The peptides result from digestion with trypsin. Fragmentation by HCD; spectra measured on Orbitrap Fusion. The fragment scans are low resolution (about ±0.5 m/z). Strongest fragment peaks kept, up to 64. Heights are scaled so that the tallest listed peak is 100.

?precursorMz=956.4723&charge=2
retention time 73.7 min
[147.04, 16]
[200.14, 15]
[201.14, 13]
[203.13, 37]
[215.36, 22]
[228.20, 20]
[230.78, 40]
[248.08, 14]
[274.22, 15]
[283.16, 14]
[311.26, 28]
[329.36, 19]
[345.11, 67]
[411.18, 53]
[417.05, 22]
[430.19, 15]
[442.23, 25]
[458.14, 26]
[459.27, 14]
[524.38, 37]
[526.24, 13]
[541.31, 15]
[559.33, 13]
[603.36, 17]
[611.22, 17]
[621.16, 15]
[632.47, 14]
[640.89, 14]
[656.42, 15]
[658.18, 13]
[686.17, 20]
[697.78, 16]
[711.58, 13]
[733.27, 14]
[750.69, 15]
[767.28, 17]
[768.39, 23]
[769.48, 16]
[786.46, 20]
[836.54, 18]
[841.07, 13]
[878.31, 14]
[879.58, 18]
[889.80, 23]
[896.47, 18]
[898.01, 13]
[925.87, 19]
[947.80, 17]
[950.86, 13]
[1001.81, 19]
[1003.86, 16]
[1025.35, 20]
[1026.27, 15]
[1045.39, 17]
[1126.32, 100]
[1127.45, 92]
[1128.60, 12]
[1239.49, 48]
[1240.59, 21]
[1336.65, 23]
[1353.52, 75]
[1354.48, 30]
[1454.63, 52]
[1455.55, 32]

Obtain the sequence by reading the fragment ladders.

Converting the precursor at m/z 956.4723 (2+) to neutral mass gives 1910.930 Da.

From the C-terminus, the y series, with water plus one proton (19.018) as its origin:
y1 147.04: +128.02 = K/Q
y2 248.08: +101.04 = T
y3 411.18: +163.10 = Y
y4 524.38: +113.20 = L/I
y6 767.28: +242.90 = a gap, perhaps D + K/Q, or E + N, or G + W, or R + S
y7 896.47: +129.19 = E
y8 1025.35: +128.88 = E
y9 1126.32: +100.97 = T
y10 1239.49: +113.17 = L/I
y11 1353.52: +114.03 = N
y12 1454.63: +101.11 = T
MH+ minus the last y ion: 457.31 = an open gap

The b-ion series, read from the N-terminus, with a start of 1.007 (one proton):
b 345.11: +344.10 = an open gap
b 458.14: +113.03 = L/I
b 559.33: +101.19 = T
b 786.46: +227.13 = a gap, perhaps A + R, or K/Q + V, or L/I + N

Combined: (344.10 Da)LTNLTEE(242.90 Da)LYT(K/Q). These steps give only the mass of each gap. L is written for L/I.

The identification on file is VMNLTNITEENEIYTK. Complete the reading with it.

344.10: VMN, 344.152 by calculation
242.90: NE, 243.086 by calculation
The peptide's calculated mass is 1910.930 Da.

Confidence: 99%
Peak assignments:
- 147.04: y1
- 203.13: a2
- 248.08: y2
- 345.11: b3
- 411.18: y3
- 430.19: a4
- 458.14: b4
- 524.38: y4
- 559.33: b5
- 767.28: y6
- 768.39: b7-H2O
- 786.46: b7
- 878.31: y7-H2O
- 896.47: y7
- 1025.35: y8
- 1026.27: y8 isotope
- 1126.32: y9
- 1239.49: y10
- 1240.59: y10 isotope
- 1353.52: y11
- 1354.48: y11 isotope
- 1454.63: y12
- 1455.55: y12 isotope